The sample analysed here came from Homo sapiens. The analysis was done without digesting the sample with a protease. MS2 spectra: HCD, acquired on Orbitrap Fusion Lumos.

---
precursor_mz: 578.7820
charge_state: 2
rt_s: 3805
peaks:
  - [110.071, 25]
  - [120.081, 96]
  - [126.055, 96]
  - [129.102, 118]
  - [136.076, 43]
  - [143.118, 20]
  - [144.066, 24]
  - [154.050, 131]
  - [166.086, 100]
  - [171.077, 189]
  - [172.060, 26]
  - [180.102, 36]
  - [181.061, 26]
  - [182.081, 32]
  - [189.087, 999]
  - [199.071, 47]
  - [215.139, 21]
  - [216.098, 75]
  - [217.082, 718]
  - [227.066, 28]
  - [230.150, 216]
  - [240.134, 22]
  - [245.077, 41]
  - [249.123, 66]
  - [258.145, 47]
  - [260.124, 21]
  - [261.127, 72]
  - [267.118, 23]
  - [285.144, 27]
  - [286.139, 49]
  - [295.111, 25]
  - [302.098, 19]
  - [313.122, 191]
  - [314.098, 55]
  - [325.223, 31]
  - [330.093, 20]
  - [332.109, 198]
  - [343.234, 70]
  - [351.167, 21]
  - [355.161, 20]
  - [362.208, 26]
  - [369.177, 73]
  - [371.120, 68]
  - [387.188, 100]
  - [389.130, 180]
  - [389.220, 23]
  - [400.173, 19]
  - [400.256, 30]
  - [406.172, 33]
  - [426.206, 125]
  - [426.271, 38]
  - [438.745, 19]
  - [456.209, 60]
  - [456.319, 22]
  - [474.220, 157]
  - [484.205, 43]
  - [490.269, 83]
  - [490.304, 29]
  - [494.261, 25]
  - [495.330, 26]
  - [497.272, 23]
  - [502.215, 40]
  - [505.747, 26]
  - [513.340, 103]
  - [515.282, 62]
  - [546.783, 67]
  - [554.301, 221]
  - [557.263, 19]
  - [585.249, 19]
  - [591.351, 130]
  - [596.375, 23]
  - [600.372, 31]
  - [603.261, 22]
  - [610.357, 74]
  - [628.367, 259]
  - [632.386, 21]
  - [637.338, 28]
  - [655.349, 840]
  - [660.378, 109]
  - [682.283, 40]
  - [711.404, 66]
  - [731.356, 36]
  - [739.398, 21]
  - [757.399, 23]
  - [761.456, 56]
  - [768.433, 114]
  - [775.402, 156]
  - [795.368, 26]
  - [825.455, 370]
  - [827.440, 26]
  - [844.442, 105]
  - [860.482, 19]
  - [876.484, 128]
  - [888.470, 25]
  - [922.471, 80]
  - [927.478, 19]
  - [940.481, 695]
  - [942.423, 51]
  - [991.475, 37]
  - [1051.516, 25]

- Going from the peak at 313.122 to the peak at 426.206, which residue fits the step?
  The observed gap, 113.084, agrees with the residue mass of leucine or isoleucine (L/I), 113.084.

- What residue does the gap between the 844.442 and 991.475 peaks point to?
  Difference 147.033, in line with methionine (M) with oxidation (residue mass 147.035).

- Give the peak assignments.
  imm(F) = 120.08, y1 = 166.09, a2 = 189.09, b2-H2O = 199.07, int IT = 215.14, b2 = 217.08, int ED-H2O = 227.07, int TK = 230.15, int ED = 245.08, y2-CH4SO = 249.12, int IM(ox) = 261.13, int DGI = 286.14, y2-H2O = 295.11, int EDG = 302.10, y2 = 313.12, b3-H2O = 314.10, int ITK-H2O = 325.22, b3 = 332.11, int ITK = 343.23, y3-CH4SO = 362.21, b4-H2O = 371.12, int DGIT = 387.19, b4 = 389.13, int KIM(ox) = 389.22, int GITK = 400.26, y3 = 426.21, int ITKI = 456.32, a5 = 474.22, b5-H2O = 484.21, int TKIM(ox) = 490.27, y4-CH4SO = 490.30, b5 = 502.22, precursor-CH4SO++ = 546.78, y4 = 554.30, b6-H2O = 585.25, y5-CH4SO = 591.35, b6 = 603.26, y5-H2O = 637.34, y5 = 655.35, b7 = 731.36, y7-CH4SO = 761.46, y6 = 768.43, y7 = 825.46, b8 = 844.44, y8-CH4SO = 876.48, y8-H2O = 922.47, b9-CH4SO = 927.48, y8 = 940.48, b9 = 991.48, y9-H2O = 1051.52

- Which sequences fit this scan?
  SEDGITKIM(ox)F (prob. 99%)

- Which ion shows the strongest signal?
  m/z 189.087 represents a2, namely the first 2 residues (SE), charge 1+, minus CO.

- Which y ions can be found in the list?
  y1, y2, y3, y4, y5, y6, y7 and y8.

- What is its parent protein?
  Enoyl-CoA delta isomerase 2 (ECI2, O75521), residues 146 to 155.